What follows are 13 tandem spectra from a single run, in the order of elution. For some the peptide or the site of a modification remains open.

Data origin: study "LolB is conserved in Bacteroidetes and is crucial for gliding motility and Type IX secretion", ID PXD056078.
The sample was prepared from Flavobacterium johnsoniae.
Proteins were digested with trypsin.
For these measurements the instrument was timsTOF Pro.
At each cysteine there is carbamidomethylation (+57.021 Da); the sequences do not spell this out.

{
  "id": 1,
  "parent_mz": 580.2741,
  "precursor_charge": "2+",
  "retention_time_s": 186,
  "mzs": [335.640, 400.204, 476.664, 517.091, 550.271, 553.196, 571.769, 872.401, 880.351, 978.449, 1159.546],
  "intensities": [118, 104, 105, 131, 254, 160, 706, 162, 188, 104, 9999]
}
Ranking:
1. NNDQIREDR [0.60]
Peak annotations: 400.204 (y6-NH3 2+), 571.769 (precursor-NH3 2+), 1159.546 (precursor)

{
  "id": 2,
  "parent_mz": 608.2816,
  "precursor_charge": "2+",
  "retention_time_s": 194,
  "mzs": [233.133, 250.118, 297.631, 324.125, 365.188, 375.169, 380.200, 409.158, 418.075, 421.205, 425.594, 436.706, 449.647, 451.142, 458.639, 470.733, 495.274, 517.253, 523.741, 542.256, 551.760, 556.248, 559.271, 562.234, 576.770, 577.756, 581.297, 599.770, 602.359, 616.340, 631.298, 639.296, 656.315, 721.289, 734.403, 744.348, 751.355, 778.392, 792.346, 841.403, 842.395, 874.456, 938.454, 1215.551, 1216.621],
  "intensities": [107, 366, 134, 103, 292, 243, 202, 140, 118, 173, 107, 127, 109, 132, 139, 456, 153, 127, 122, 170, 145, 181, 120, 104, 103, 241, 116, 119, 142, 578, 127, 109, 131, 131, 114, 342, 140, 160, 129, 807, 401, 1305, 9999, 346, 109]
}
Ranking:
1. NYPPGQHGM[Oxidation]AK [0.99]
Error: -1.3 ppm
Explained intensity: 72%
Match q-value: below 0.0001
Peak annotations: 250.118 (a2), 365.188 (y3), 375.169 (b3), 421.205 (y8 2+), 495.274 (y5-CH4SO), 517.253 (internal PPGQH), 559.271 (y5), 599.770 (precursor-NH3 2+), 639.296 (b6-H2O), 744.348 (y7), 841.403 (y8), 874.456 (y9-CH4SO), 938.454 (y9)

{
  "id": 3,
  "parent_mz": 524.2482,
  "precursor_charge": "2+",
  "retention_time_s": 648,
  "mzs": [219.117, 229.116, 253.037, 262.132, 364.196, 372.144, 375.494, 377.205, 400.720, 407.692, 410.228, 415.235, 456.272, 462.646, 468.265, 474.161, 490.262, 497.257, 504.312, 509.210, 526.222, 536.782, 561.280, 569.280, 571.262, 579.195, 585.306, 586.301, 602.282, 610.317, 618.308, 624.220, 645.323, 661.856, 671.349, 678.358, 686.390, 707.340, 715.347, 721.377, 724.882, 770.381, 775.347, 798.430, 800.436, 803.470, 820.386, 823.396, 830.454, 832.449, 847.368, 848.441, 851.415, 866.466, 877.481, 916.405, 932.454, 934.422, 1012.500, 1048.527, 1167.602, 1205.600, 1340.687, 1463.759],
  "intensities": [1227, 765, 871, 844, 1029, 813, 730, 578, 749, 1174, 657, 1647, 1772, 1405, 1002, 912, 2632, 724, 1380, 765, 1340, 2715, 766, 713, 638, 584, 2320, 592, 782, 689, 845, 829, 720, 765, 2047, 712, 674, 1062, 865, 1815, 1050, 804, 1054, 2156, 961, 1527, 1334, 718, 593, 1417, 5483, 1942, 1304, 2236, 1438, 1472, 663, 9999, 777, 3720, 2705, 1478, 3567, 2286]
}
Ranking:
1. ISDNGEGVEK [0.90]
Error: -5.9 ppm
Explained intensity: 20%
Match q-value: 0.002
Peak annotations: 561.280 (y5), 618.308 (y6), 847.368 (y8), 916.405 (y9-H2O), 934.422 (y9)

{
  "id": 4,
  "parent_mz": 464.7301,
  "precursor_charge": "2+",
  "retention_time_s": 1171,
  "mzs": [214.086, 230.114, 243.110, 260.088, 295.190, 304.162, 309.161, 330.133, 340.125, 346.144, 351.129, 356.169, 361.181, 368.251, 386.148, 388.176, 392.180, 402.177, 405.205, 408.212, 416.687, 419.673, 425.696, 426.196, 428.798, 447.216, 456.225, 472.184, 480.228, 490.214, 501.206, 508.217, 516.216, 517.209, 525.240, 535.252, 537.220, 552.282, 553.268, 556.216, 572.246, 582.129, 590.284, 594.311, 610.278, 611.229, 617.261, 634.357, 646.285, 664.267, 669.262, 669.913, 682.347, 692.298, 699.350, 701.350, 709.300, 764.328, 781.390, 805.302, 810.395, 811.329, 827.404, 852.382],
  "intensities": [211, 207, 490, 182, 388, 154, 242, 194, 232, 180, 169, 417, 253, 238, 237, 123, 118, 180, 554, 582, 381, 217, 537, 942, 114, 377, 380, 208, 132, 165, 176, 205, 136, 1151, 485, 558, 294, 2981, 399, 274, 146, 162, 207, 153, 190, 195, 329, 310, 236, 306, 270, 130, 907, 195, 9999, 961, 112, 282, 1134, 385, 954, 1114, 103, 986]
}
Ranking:
1. TQFSGNFK [0.85]
Error: +0.7 ppm
Explained intensity: 44%
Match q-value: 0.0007
Peak annotations: 230.114 (b2), 405.205 (y7-H2O 2+), 456.225 (precursor-NH3 2+), 535.252 (y5-NH3), 552.282 (y5), 617.261 (b6-H2O), 699.350 (y6), 764.328 (b7-H2O), 827.404 (y7)

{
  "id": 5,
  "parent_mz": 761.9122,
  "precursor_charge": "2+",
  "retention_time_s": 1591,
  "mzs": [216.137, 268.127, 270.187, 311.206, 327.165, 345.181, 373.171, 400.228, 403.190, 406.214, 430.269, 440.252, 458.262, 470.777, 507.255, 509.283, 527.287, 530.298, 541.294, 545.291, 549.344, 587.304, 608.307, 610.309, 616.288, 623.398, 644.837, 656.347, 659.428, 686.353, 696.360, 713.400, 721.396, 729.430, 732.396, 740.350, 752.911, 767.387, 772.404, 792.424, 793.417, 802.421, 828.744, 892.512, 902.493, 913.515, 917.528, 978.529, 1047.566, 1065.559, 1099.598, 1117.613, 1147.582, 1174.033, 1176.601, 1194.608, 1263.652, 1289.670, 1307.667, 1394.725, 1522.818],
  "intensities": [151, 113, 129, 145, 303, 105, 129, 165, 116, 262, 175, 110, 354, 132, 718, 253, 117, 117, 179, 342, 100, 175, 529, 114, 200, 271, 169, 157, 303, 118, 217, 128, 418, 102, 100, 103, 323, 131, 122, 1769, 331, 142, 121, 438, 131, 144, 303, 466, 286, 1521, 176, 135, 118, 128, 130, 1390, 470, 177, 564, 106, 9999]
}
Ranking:
1. SKLESSVAITTMGAK [0.99]
Error: +1.7 ppm
Explained intensity: 76%
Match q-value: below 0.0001
Peak annotations: 216.137 (b2), 311.206 (b3-H2O), 406.214 (y4), 430.269 (a4), 440.252 (b4-H2O), 458.262 (b4), 507.255 (y5), 527.287 (b5-H2O), 545.291 (b5), 608.307 (y6), 644.837 (b13-NH3 2+), 721.396 (y7), 752.911 (precursor-H2O 2+), 792.424 (y8), 802.421 (b8), 978.529 (y10), 1047.566 (y11-H2O), 1065.559 (y11), 1099.598 (b11-H2O), 1117.613 (b11), 1176.601 (y12-H2O), 1194.608 (y12), 1289.670 (y13-H2O), 1307.667 (y13), 1522.818 (precursor)

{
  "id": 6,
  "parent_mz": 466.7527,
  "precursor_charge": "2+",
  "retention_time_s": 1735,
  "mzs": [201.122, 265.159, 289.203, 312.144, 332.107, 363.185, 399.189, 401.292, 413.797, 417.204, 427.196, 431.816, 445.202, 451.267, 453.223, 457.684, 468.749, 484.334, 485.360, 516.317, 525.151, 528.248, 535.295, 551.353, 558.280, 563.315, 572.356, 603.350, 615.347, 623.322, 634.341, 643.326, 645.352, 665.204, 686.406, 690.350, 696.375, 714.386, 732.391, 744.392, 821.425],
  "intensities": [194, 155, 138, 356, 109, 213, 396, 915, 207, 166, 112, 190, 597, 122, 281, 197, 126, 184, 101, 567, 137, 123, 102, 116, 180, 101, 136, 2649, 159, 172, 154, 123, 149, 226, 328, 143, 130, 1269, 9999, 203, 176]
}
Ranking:
1. SIESDIIR [0.95]
Error: -7.1 ppm
Explained intensity: 73%
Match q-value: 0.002
Peak annotations: 201.122 (b2), 399.189 (b4-H2O), 401.292 (y3), 417.204 (b4), 516.317 (y4), 603.350 (y5), 714.386 (y6-H2O), 732.391 (y6)

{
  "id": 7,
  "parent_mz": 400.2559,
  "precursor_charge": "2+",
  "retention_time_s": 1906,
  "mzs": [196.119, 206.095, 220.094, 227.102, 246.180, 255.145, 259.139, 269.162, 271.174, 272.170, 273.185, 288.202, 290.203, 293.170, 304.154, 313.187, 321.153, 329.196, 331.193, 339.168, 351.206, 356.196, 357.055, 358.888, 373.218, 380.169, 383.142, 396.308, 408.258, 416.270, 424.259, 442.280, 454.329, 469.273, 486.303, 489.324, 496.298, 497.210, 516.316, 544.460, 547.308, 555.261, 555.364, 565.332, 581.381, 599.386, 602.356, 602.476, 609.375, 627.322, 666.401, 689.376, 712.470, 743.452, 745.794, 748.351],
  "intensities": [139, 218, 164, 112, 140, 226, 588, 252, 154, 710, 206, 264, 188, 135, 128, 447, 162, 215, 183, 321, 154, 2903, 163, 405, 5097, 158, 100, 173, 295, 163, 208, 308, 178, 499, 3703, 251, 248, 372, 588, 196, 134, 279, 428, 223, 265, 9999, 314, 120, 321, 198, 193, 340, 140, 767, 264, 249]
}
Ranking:
1. SLLLPTR [0.98]
Error: +1.1 ppm
Explained intensity: 66%
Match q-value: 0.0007
Peak annotations: 259.139 (y2-NH3), 356.196 (y3-NH3), 373.218 (y3), 469.273 (y4-NH3), 486.303 (y4), 581.381 (y5-H2O), 599.386 (y5), 712.470 (y6)

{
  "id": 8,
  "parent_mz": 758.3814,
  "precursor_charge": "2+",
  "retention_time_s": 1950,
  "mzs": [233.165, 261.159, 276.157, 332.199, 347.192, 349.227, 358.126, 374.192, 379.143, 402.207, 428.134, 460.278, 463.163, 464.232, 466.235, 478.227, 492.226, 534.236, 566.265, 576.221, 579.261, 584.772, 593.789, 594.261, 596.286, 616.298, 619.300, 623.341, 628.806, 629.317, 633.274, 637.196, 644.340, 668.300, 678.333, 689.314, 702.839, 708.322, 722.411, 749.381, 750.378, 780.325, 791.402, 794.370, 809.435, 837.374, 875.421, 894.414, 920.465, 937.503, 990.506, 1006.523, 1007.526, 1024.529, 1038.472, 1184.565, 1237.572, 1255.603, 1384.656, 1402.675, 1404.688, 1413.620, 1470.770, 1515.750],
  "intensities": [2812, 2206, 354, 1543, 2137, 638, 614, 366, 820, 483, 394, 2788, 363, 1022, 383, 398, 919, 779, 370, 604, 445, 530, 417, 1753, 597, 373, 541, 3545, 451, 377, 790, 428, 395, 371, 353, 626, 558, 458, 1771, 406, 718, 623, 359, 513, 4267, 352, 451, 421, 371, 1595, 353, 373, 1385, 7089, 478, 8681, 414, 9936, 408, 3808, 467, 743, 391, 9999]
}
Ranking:
1. IFACSQSVYLAEK [0.99]
Error: +2.9 ppm
Explained intensity: 79%
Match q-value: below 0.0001
Peak annotations: 233.165 (a2), 261.159 (b2), 276.157 (y2), 332.199 (b3), 347.192 (y3), 379.143 (internal FAC), 460.278 (y4), 463.163 (internal CSQS), 464.232 (a4), 492.226 (b4), 579.261 (b5), 619.300 (y11-H2O 2+), 623.341 (y5), 689.314 (b6-H2O), 722.411 (y6), 749.381 (precursor-H2O 2+), 809.435 (y7), 875.421 (b8-H2O), 920.465 (y8-NH3), 937.503 (y8), 1006.523 (y9-H2O), 1024.529 (y9), 1038.472 (b9-H2O), 1184.565 (y10), 1237.572 (y11-H2O), 1255.603 (y11), 1384.656 (y12-H2O), 1402.675 (y12), 1515.750 (precursor)

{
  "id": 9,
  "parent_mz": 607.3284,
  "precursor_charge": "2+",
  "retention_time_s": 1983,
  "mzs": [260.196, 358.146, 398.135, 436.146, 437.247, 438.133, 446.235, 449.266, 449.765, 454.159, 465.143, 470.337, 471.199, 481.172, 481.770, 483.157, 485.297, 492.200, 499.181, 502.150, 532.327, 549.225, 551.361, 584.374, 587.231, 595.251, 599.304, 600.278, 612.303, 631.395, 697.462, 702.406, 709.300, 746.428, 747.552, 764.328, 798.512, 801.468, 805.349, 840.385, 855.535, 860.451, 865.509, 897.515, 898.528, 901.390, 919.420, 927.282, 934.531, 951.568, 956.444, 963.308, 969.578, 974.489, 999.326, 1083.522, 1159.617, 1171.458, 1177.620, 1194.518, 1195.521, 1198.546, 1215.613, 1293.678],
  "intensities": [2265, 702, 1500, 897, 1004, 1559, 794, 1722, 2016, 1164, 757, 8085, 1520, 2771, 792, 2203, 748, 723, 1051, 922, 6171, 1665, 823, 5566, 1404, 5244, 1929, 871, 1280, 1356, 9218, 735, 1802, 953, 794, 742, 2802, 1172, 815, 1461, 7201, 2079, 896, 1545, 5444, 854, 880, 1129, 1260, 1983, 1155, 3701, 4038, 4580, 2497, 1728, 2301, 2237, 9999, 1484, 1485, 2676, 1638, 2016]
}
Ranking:
1. EDNGTLNPLLK [0.99]
Error: +6.0 ppm
Explained intensity: 31%
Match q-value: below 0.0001
Peak annotations: 260.196 (y2), 398.135 (b4-H2O), 470.337 (y4), 485.297 (y9 2+), 499.181 (b5-H2O), 584.374 (y5), 697.462 (y6), 798.512 (y7), 855.535 (y8), 951.568 (y9-H2O), 969.578 (y9)

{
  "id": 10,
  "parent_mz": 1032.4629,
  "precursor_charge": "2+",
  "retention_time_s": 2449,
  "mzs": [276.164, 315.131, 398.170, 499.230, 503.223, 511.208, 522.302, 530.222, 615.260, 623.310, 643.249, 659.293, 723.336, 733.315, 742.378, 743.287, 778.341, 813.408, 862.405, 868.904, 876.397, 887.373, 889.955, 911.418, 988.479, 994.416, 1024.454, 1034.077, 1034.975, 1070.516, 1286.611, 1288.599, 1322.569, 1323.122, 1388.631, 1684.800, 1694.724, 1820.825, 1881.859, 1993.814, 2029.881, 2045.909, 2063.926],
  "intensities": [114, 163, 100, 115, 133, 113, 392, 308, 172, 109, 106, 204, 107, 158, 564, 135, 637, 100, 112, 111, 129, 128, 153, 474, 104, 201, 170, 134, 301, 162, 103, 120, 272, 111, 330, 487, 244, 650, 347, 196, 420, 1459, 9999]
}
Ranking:
1. NEAGGTFTSEEQAGYDLFK [0.90]
Error: -0.4 ppm
Explained intensity: 66%
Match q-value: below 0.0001
Peak annotations: 315.131 (b3), 522.302 (y4), 530.222 (b6), 742.378 (y6), 778.341 (b8), 813.408 (y7), 994.416 (b10), 1070.516 (y9), 1286.611 (y11), 1322.569 (b13), 1820.825 (y17), 2063.926 (precursor)

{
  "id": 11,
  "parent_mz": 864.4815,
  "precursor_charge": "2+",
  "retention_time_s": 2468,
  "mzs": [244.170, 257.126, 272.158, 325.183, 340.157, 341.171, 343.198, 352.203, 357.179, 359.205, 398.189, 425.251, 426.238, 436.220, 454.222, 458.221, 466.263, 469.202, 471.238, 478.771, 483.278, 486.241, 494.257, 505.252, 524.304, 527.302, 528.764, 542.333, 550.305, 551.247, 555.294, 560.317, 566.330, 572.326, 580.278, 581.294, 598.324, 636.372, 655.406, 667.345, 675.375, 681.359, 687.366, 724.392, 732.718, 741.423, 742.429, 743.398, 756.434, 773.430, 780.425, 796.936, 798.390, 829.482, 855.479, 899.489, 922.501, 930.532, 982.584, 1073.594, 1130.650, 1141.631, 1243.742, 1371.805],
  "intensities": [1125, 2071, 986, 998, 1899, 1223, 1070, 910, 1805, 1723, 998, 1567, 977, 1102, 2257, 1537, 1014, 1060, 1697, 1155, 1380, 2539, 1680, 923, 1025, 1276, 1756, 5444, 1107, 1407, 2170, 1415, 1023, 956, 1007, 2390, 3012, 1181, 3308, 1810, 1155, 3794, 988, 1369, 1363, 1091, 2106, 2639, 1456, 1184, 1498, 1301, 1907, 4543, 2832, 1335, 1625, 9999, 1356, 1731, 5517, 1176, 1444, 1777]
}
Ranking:
1. DIQQLTVTSSIAINPK [0.99]
Error: +1.1 ppm
Explained intensity: 43%
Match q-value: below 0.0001
Peak annotations: 244.170 (y2), 257.126 (internal QQ), 343.198 (internal QLT), 357.179 (b3), 542.333 (y5), 581.294 (b5-NH3), 598.324 (b5), 681.359 (b6-H2O), 741.423 (y14-H2O 2+), 780.425 (b7-H2O), 829.482 (y8), 855.479 (precursor-H2O 2+), 899.489 (b8), 930.532 (y9), 1130.650 (y11), 1243.742 (y12), 1371.805 (y13)

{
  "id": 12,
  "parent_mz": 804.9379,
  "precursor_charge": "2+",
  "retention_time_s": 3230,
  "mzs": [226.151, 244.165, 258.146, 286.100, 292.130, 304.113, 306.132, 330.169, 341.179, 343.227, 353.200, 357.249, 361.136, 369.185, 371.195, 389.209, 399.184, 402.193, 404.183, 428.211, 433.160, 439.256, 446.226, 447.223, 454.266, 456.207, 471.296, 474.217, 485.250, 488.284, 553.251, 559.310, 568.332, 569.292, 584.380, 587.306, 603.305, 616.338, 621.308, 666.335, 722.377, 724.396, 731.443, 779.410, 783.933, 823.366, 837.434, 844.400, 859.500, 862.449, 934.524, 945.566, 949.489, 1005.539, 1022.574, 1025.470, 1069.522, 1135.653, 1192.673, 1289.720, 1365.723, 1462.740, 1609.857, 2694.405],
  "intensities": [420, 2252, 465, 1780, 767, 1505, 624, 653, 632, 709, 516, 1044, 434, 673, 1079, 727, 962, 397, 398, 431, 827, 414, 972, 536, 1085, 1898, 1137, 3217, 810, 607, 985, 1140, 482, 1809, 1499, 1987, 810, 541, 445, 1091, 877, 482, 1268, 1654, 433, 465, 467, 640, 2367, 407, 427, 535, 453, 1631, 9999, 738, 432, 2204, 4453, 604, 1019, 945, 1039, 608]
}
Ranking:
1. TDSLGIYQFLNIPK [0.99]
Error: +3.3 ppm
Explained intensity: 67%
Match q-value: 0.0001
Peak annotations: 244.165 (y2), 258.146 (internal SLG), 286.100 (b3-H2O), 292.130 (internal YQ), 304.113 (b3), 357.249 (y3), 399.184 (b4-H2O), 446.226 (a5), 454.266 (y4-NH3), 456.207 (b5-H2O), 471.296 (y4), 474.217 (b5), 488.284 (internal FLNI), 559.310 (a6), 568.332 (y9 2+), 569.292 (b6-H2O), 584.380 (y5), 587.306 (b6), 731.443 (y6), 859.500 (y7), 1005.539 (y8-NH3), 1022.574 (y8), 1135.653 (y9), 1192.673 (y10), 1365.723 (b12), 1462.740 (b13)

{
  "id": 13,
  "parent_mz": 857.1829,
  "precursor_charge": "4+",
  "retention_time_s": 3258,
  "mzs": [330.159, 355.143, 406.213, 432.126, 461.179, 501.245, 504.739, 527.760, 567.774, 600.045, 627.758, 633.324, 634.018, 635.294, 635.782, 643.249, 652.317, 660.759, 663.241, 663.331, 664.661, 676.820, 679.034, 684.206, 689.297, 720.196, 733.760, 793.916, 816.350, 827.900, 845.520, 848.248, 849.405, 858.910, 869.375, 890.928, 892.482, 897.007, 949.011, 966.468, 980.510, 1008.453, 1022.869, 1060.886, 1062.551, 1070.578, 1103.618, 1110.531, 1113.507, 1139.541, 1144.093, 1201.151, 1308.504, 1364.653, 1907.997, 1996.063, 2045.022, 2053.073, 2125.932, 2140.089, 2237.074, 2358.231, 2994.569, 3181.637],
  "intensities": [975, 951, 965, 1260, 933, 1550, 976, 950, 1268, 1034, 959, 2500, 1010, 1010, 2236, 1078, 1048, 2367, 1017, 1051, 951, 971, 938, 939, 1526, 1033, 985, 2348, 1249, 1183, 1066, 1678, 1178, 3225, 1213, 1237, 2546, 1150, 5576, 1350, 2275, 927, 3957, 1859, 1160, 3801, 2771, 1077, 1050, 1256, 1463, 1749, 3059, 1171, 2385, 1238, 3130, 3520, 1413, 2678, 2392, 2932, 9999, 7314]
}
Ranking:
1. DMNAGSVHTLIM[Oxidation]SGVNPVYTLADSASFVSGLKK [0.60]
Peak annotations: 504.739 (b10-H2O 2+), 635.294 (b12-NH3 2+), 793.916 (y15 2+), 949.011 (y18 2+), 1008.453 (b10-H2O), 1070.578 (y21 2+), 1139.541 (b11), 1144.093 (y22 2+), 1996.063 (y19), 2053.073 (y20), 2140.089 (y21), 2994.569 (y29)